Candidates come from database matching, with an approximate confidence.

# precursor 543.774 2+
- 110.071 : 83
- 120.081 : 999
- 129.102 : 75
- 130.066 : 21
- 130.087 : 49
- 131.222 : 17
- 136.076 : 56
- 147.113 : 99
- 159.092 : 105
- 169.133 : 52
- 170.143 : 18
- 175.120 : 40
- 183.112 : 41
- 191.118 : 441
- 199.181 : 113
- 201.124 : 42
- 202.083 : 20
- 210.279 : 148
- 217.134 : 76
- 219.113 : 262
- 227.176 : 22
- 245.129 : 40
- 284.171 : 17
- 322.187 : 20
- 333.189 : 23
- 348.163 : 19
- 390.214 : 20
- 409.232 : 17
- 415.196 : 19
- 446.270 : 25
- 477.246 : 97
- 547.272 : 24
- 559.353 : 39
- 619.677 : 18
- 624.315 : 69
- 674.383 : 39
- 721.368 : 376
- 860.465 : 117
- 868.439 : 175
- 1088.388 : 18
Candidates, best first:
#1 AFFPFSGWK (0.99)
Formula: C57H71N11O11
Calculated monoisotopic mass: 1085.5335 Da
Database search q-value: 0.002
Protein match: Malonate-semialdehyde dehydrogenase (iolA, P42412)
Observed mass: 1085.533 Da
Residues the ladder does not order: A1-F2
Peaks accounted for: 120.081 (immonium F), 129.102 (y1-H2O), 130.087 (y1-NH3), 147.113 (y1), 159.092 (immonium W), 191.118 (a2), 217.134 (int FP-CO), 219.113 (b2), 245.129 (int FP), 333.189 (y2), 390.214 (y3), 477.246 (y4), 624.315 (y5), 721.368 (y6), 868.439 (y7)

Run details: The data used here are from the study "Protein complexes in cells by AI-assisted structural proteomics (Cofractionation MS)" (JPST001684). Sample: Bacillus subtilis subsp. subtilis str. 168. The protease used was trypsin. Mass spectrometer used: Q Exactive.